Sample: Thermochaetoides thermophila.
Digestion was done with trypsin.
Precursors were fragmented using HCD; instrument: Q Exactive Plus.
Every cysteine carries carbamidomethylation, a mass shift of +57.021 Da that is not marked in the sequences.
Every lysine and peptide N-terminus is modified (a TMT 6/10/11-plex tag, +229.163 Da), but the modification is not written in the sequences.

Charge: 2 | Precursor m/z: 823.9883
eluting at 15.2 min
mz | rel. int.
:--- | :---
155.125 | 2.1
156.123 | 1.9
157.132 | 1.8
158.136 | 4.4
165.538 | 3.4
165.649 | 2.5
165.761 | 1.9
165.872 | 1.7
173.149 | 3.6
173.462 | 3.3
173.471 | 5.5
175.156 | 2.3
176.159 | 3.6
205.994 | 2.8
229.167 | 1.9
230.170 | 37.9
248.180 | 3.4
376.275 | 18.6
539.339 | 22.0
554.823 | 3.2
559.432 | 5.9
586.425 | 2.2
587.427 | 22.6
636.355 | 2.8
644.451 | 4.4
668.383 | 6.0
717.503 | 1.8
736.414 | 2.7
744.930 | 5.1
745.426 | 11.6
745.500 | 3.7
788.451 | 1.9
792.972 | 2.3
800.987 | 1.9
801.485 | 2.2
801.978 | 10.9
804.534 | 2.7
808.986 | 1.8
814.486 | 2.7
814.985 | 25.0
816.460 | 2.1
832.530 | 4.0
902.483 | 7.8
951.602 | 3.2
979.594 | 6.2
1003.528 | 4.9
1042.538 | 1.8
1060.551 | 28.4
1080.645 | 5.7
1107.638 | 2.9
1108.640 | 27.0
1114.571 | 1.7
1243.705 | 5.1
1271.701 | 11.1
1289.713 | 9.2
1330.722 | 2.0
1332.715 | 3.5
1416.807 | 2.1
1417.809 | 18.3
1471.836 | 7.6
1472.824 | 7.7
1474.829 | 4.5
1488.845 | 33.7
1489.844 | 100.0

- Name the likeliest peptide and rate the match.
  KGTSFEYK
Estimated probability: 99%

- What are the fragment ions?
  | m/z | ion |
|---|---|
| 230.170 | whole tag |
| 1060.551 | y7 |
| 1108.640 | b6 |
| 814.985 | prec-H2O++ |
| 587.427 | b1 |
| 539.339 | y2 |
| 376.275 | y1 |
| 1271.701 | b7 |
| 902.483 | y5 |
| 979.594 | b5 |
| 668.383 | y3 |
| 559.432 | a1 |
| 1080.645 | a6 |
| 1243.705 | a7 |
| 1003.528 | y6 |
| 644.451 | b2 |
| 832.530 | b4 |
| 745.500 | b3 |
| 554.823 | b6++ |
| 951.602 | a5 |
| 636.355 | b7++ |
| 804.534 | a4 |
| 1042.538 | y7-H2O |
| 717.503 | a3 |